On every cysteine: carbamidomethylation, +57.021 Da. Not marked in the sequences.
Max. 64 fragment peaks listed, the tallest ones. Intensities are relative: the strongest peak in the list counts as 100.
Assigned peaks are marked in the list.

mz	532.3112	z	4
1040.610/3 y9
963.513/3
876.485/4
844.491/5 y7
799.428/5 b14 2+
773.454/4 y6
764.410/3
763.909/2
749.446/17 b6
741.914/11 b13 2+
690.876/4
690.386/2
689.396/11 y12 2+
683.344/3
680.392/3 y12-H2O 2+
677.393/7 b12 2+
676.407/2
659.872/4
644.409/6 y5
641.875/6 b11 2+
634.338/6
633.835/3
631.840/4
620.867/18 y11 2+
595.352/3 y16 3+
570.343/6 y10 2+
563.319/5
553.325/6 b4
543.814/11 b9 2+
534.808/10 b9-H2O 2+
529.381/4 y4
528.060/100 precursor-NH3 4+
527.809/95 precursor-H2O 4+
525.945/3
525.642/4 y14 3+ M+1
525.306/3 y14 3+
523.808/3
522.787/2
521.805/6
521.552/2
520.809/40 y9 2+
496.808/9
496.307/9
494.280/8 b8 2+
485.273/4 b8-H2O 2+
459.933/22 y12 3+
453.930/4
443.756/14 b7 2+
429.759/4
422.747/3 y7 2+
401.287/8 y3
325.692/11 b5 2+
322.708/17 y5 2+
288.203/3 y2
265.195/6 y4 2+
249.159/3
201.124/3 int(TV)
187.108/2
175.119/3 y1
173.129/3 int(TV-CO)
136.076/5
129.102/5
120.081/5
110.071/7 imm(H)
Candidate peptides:
* WRPIPVHTVPVAEDKLLR - almost certain, 99%
Mods: none
Elemental formula: C99H160N28O24
Monoisotopic mass: 2125.2160 Da
Intensity explained: 82%
Bonds covered: 14 of 17
Precursor neutral mass: 2125.216 Da

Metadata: Conditions of this sample: run type: standard. The method of fragmentation was HCD. No biological sample was used; the peptides were synthesised.